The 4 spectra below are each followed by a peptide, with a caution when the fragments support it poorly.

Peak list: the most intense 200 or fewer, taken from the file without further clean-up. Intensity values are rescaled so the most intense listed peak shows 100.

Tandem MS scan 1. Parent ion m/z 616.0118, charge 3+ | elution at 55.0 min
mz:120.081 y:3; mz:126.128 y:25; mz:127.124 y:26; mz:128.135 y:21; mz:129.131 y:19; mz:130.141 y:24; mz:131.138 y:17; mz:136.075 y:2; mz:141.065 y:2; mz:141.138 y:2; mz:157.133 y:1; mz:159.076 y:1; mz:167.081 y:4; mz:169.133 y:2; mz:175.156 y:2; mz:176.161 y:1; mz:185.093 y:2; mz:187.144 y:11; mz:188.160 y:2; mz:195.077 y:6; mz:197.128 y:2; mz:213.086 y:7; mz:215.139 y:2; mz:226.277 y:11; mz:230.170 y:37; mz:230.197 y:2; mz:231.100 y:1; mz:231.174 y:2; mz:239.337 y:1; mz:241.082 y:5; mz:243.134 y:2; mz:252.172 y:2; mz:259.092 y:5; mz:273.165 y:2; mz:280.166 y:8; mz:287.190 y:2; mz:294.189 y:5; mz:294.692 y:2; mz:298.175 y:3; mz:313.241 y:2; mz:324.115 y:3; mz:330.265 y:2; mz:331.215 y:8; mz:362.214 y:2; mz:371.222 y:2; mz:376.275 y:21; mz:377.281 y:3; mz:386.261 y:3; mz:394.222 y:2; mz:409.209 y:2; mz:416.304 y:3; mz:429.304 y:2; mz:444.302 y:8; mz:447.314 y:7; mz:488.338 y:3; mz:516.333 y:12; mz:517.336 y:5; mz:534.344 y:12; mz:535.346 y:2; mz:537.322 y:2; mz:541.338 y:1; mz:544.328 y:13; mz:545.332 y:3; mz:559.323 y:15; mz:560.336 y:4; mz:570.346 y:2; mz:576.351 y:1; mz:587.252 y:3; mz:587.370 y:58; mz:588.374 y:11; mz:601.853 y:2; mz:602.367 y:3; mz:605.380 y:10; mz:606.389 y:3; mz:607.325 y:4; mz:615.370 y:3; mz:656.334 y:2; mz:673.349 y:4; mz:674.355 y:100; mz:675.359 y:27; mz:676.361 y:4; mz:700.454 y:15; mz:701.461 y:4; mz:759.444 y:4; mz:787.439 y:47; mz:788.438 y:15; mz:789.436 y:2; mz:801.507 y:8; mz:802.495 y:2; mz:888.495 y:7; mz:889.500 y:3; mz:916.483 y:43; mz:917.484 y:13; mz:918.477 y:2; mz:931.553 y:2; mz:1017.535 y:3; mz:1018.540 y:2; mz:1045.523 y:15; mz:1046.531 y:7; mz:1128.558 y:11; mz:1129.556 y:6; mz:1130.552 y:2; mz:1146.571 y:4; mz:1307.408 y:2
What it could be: none found

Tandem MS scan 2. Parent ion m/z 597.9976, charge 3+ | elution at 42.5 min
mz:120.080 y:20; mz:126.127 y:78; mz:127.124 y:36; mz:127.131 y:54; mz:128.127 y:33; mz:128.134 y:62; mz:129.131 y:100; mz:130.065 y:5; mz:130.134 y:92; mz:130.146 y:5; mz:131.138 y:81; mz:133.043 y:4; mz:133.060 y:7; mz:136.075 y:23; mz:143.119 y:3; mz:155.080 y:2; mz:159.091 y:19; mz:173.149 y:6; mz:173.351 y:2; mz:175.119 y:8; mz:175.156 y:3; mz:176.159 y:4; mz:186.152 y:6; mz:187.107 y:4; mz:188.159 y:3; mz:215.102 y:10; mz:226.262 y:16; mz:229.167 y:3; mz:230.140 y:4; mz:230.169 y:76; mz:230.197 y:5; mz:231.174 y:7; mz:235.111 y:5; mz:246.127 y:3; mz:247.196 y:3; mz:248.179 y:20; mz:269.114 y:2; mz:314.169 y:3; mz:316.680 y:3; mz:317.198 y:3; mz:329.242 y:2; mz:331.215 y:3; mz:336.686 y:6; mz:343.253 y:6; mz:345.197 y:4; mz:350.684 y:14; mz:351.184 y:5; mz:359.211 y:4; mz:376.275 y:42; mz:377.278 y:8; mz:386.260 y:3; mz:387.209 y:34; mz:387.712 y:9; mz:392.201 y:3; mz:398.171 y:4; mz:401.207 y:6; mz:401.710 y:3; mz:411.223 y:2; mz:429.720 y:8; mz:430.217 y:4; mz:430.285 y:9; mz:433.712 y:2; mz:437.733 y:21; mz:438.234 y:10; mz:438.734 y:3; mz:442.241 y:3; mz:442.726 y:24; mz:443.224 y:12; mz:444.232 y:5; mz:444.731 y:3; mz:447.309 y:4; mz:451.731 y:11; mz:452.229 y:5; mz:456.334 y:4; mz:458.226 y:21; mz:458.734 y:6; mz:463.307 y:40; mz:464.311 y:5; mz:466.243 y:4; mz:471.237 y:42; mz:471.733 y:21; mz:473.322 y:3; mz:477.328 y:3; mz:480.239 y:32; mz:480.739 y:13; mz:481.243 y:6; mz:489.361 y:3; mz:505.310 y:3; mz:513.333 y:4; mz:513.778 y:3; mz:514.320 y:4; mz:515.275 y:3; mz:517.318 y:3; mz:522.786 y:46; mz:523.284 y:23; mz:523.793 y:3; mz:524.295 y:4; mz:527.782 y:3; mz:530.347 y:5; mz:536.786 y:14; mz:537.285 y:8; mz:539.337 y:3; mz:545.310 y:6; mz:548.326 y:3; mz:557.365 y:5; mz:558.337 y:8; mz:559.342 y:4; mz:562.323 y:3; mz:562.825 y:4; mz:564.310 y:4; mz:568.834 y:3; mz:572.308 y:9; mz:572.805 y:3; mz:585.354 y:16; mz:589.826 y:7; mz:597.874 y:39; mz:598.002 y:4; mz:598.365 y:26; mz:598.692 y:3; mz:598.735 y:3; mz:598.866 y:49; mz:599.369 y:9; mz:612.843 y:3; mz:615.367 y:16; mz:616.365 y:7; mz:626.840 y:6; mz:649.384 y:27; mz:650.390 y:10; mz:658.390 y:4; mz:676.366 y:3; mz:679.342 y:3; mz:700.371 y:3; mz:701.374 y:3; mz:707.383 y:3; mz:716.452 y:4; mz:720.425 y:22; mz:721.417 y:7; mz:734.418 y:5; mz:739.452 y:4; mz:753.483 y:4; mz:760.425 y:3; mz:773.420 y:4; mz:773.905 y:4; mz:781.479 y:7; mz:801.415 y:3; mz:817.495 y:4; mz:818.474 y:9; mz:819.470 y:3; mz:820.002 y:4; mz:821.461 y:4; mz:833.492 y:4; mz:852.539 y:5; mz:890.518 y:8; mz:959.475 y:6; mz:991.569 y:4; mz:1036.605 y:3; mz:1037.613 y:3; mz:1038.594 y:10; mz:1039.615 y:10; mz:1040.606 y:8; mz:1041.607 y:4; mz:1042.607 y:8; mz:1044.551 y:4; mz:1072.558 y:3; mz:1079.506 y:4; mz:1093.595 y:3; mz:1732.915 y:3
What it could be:
  (tmt)-EFH(cam)TTGLAWSK(tmt) (75%)
  another sequence or form (25%)
Fragment ions:
m/z 376.275: y1
m/z 463.307: y2
m/z 649.384: y3
m/z 720.425: y4
m/z 833.492: y5
m/z 890.518: y6
m/z 991.569: y7
m/z 359.211: b1
m/z 700.371: b3
m/z 350.684: b3^2
m/z 801.415: b4
m/z 401.207: b4^2
m/z 451.731: b5^2
m/z 959.475: b6
m/z 480.239: b6^2
m/z 1072.558: b7
m/z 536.786: b7^2
m/z 572.308: b8^2
m/z 316.680: y3-NH3^2
m/z 392.201: b4-H2O^2
m/z 442.726: b5-H2O^2
m/z 471.237: b6-H2O^2
m/z 527.782: b7-H2O^2
m/z 331.215: a1
m/z 120.080: F immonium
m/z 159.091: W immonium
m/z 230.169: tag ion
m/z 126.127: reporter ion
m/z 127.124: reporter ion
m/z 127.131: reporter ion
m/z 128.127: reporter ion
m/z 128.134: reporter ion
m/z 129.131: reporter ion
m/z 130.134: reporter ion
m/z 130.146: reporter ion
m/z 131.138: reporter ion
m/z 231.174: tag ion M+1
m/z 351.184: b3^2 M+1
m/z 377.278: y1 M+1
m/z 401.710: b4^2 M+1
m/z 443.224: b5-H2O^2 M+1
m/z 452.229: b5^2 M+1
m/z 464.311: y2 M+1
m/z 480.739: b6^2 M+1
m/z 481.243: b6^2 M+2
m/z 537.285: b7^2 M+1
m/z 572.805: b8^2 M+1
m/z 650.390: y3 M+1

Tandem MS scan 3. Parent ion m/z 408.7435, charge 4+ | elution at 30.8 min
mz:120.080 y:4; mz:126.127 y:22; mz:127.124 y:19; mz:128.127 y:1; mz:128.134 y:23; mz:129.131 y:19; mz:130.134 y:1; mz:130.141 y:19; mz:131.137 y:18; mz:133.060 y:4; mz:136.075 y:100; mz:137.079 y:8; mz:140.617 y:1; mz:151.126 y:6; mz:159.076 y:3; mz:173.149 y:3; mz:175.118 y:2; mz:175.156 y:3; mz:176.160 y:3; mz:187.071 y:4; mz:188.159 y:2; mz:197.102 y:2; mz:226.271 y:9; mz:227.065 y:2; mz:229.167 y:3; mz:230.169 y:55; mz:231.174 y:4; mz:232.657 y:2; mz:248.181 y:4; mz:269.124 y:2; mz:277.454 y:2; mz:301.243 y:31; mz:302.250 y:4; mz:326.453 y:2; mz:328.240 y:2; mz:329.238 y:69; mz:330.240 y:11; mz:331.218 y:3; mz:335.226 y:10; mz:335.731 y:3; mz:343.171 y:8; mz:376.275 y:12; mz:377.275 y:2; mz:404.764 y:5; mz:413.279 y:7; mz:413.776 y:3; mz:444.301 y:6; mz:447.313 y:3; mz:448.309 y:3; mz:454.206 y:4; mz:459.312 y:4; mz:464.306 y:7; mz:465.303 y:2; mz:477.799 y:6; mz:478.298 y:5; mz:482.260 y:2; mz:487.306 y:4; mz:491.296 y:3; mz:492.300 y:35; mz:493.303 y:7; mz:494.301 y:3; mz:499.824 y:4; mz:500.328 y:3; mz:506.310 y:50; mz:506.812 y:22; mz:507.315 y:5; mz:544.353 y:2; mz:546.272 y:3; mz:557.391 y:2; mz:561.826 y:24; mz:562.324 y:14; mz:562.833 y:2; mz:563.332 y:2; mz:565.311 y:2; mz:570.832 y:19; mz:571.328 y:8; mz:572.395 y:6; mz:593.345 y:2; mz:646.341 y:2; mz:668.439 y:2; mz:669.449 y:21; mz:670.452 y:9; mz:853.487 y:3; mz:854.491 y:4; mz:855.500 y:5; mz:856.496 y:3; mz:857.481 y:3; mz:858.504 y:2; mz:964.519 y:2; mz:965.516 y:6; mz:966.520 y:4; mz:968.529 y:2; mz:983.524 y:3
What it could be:
  (tmt)-VYEGERPLT(-h2o)K(tmt) (90%)
Calculated monoisotopic mass: 1630.9448 Da
Mass error: +0.0 ppm
From protein: Endoplasmic reticulum chaperone BiP (HSPA5, P11021)
Protein's organism: Homo sapiens
Fragment ions:
m/z 376.275: y1
m/z 459.312: y2
m/z 572.395: y3
m/z 669.449: y4
m/z 335.226: y4^2
m/z 413.279: y5^2
m/z 477.799: y6^2
m/z 506.310: y7^2
m/z 570.832: y8^2
m/z 329.238: b1
m/z 492.300: b2
m/z 482.260: b6^2
m/z 404.764: y5-NH3^2
m/z 561.826: y8-H2O^2
m/z 301.243: a1
m/z 464.306: a2
m/z 593.345: a3
m/z 159.076: int(EG-CO)
m/z 187.071: int(EG)
m/z 343.171: int(GER)
m/z 136.075: Y immonium
m/z 230.169: tag ion
m/z 126.127: reporter ion
m/z 127.124: reporter ion
m/z 128.127: reporter ion
m/z 128.134: reporter ion
m/z 129.131: reporter ion
m/z 130.134: reporter ion
m/z 130.141: reporter ion
m/z 131.137: reporter ion
m/z 137.079: Y immonium M+1
m/z 231.174: tag ion M+1
m/z 330.240: b1 M+1
m/z 377.275: y1 M+1
m/z 478.298: y6^2 M+1
m/z 493.303: b2 M+1
m/z 506.812: y7^2 M+1
m/z 507.315: y7^2 M+2
m/z 562.324: y8-H2O^2 M+1
m/z 571.328: y8^2 M+1
m/z 670.452: y4 M+1

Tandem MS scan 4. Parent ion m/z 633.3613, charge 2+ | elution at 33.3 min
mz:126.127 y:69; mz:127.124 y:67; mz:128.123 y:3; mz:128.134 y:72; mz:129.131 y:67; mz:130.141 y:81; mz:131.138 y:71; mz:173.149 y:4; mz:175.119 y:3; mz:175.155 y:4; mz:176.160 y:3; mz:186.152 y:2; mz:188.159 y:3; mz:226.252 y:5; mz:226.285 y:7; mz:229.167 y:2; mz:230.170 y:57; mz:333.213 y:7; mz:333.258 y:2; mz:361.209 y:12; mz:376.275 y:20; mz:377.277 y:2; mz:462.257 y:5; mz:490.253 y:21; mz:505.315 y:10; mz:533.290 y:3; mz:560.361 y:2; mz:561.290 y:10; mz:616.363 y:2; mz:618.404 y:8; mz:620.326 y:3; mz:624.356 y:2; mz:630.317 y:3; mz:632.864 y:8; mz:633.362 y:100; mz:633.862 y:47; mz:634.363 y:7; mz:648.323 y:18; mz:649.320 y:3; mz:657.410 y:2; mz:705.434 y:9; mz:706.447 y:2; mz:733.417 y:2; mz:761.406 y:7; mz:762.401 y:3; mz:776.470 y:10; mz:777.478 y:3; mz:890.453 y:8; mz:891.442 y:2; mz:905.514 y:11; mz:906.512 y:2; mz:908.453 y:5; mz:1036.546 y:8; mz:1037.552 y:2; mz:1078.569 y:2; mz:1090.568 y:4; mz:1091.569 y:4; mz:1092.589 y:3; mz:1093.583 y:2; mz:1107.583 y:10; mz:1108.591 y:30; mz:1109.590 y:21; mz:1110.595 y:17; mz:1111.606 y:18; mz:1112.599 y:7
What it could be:
  (tmt)-MQ(deam)ASIEK(tmt) (99%)
Calculated monoisotopic mass: 1264.7103 Da
Mass error: -1.8 ppm
From protein: Nucleophosmin (NPM1, P06748)
Protein's organism: Homo sapiens
Fragment ions:
m/z 376.275: y1
m/z 505.315: y2
m/z 618.404: y3
m/z 705.434: y4
m/z 776.470: y5
m/z 905.514: y6
m/z 361.209: b1
m/z 490.253: b2
m/z 561.290: b3
m/z 648.323: b4
m/z 761.406: b5
m/z 890.453: b6
m/z 630.317: b4-H2O
m/z 333.213: a1
m/z 462.257: a2
m/z 533.290: a3
m/z 620.326: a4
m/z 624.356: parent-H2O^2
m/z 633.362: parent^2
m/z 230.170: tag ion
m/z 126.127: reporter ion
m/z 127.124: reporter ion
m/z 128.123: reporter ion
m/z 128.134: reporter ion
m/z 129.131: reporter ion
m/z 130.141: reporter ion
m/z 131.138: reporter ion
m/z 377.277: y1 M+1
m/z 633.862: parent^2 M+1
m/z 634.363: parent^2 M+2
m/z 777.478: y5 M+1
m/z 906.512: y6 M+1

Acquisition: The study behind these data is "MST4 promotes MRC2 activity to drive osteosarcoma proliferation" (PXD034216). The material is from Homo sapiens. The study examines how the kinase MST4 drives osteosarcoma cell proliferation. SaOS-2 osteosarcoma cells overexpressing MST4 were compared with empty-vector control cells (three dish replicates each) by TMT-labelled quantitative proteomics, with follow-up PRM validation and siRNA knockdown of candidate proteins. Sample details: strain: SaOS-2; material: osteosarcoma cells; tmt mix: MST4 overexpression and empty vector control, three replicates each. The digest was prepared with trypsin. Spectra were acquired by HCD fragmentation; the instrument was Orbitrap Fusion.